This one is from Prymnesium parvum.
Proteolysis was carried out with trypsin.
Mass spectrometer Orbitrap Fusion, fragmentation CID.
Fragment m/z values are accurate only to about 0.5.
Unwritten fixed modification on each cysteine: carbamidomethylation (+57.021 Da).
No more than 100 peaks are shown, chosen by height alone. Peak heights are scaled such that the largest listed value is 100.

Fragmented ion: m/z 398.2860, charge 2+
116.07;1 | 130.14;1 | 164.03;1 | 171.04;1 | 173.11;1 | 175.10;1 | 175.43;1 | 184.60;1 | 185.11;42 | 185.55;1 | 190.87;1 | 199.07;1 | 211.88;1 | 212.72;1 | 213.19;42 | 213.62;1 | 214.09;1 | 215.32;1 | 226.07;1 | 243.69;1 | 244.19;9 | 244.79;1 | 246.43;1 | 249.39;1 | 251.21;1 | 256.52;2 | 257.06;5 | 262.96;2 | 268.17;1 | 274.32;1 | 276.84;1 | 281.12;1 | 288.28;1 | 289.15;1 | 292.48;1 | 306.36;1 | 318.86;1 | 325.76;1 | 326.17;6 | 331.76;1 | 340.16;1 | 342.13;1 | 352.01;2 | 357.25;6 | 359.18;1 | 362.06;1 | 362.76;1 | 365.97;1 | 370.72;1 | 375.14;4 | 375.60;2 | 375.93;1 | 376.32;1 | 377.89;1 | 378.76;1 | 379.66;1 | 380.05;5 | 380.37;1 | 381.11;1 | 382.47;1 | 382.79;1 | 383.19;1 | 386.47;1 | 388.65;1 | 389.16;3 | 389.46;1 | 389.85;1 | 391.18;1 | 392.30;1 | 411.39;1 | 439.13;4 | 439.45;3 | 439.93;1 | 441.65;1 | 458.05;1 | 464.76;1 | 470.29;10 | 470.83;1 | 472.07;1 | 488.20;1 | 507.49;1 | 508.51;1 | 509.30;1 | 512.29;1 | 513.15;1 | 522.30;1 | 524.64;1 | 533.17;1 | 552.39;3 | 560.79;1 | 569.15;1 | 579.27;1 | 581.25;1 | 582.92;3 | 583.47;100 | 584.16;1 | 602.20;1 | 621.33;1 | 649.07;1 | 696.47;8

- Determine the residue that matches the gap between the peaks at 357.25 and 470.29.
  Observed 113.04, residue mass 113.08, matched to leucine or isoleucine (L/I).

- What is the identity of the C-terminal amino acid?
  The residue is lysine (K).

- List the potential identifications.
  VLLLIPK [confident]

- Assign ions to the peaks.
  185.11 [a2]; 213.19 [b2]; 244.19 [y2]; 326.17 [b3]; 357.25 [y3]; 439.45 [b4]; 470.29 [y4]; 552.39 [b5]; 583.47 [y5]; 696.47 [y6]

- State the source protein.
  non-specific serine/threonine protein kinase (AB1Y20_004789, A0AB34IYJ5), residues 216 to 222.

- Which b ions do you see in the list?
  b2, b3, b4 and b5.